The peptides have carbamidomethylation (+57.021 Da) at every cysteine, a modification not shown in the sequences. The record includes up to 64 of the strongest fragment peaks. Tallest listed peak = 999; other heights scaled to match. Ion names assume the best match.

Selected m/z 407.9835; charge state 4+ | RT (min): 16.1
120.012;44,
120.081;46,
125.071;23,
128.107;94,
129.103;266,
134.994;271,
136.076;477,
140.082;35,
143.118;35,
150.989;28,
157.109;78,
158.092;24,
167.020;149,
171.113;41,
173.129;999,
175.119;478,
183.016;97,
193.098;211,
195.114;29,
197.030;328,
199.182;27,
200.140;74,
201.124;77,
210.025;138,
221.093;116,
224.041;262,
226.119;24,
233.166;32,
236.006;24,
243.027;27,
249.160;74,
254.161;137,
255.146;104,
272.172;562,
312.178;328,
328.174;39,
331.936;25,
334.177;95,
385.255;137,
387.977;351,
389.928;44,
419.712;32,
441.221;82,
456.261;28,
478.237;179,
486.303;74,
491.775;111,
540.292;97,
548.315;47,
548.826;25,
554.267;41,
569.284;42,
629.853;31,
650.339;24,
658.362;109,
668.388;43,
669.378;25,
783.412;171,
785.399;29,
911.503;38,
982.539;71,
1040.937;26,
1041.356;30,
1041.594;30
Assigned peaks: nothing assigned
Candidate: no peptide assigned

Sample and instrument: Cleaved with trypsin. These are HCD spectra acquired on Q Exactive HF.